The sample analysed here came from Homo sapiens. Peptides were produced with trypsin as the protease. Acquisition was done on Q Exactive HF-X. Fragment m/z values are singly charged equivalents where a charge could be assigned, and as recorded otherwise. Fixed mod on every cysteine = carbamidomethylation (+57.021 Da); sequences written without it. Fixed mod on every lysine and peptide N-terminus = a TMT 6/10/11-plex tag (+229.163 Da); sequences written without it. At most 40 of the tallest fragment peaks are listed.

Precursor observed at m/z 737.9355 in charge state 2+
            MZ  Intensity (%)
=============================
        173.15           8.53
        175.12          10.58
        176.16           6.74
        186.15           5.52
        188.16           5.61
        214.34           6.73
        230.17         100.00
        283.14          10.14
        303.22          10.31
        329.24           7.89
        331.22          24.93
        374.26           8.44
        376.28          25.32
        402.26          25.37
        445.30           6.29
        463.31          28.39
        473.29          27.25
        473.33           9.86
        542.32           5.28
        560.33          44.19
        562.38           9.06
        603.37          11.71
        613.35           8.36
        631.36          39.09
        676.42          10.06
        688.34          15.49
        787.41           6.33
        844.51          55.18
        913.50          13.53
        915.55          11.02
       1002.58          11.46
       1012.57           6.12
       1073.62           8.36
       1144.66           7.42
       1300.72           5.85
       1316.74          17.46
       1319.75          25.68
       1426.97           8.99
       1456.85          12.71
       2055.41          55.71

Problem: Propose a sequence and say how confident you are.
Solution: TAASAPANVSK
Certainty: 0.99

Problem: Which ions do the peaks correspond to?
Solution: 230.17 intact tag, 844.51 y6, 560.33 b4, 631.36 b5, 463.31 y2, 473.29 b3, 402.26 b2, 376.28 y1, 331.22 b1, 913.50 b8, 603.37 a5, 1002.58 y8, 915.55 y7, 303.22 a1, 283.14 internal PAN, 676.42 y4, 562.38 y3, 374.26 a2, 1073.62 y9, 613.35 b5-H2O, 1144.66 y10, 445.30 a3, 1012.57 b9, 542.32 b4-H2O

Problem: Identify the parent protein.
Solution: RalBP1-associated Eps domain-containing protein 1 (REPS1, Q96D71), residues 681 to 691.

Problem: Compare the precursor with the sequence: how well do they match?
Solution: A theoretical m/z of 737.9351 puts the error at +0.5 ppm.